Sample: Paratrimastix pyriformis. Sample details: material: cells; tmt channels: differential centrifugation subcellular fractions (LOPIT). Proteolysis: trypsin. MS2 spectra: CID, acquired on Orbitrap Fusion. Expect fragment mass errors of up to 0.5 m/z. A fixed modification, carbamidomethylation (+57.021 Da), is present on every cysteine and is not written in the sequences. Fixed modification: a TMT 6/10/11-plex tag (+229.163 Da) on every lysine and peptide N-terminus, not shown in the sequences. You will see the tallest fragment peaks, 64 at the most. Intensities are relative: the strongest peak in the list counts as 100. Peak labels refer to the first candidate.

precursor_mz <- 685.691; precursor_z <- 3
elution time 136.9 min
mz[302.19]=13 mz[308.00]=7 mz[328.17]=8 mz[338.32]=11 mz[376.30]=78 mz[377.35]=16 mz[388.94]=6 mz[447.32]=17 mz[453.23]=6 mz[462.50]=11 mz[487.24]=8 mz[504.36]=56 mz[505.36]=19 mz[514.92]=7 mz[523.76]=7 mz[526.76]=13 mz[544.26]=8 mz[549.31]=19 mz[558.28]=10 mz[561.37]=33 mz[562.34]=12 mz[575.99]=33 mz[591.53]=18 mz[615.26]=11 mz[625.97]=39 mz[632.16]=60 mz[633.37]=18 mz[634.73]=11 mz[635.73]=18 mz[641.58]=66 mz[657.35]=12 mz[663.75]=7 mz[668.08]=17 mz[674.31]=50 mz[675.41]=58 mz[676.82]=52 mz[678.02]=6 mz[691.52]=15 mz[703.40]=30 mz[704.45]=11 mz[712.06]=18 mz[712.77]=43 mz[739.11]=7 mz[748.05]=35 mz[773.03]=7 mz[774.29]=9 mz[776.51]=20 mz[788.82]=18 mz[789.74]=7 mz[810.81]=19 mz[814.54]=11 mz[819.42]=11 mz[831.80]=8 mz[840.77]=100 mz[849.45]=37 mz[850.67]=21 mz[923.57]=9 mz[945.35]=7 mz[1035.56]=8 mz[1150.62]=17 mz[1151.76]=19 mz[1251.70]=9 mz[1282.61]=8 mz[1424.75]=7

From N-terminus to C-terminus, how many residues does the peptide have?
The peptide is 14 residues long.

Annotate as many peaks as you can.
- 376.30: y1
- 377.35: y1 iso1
- 453.23: y6(2+)
- 487.24: y2-17
- 504.36: y2
- 505.36: y2 iso1
- 575.99: b8(2+)
- 641.58: b9(2+)
- 668.08: b10-18(2+)
- 676.82: b10(2+)
- 703.40: y4
- 704.45: y4 iso1
- 712.77: b11(2+)
- 776.51: b12(2+)
- 840.77: b13(2+)
- 849.45: b6
- 1035.56: b7
- 1150.62: b8

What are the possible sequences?
NGFMGIWDMAAQQK
Confidence: 99%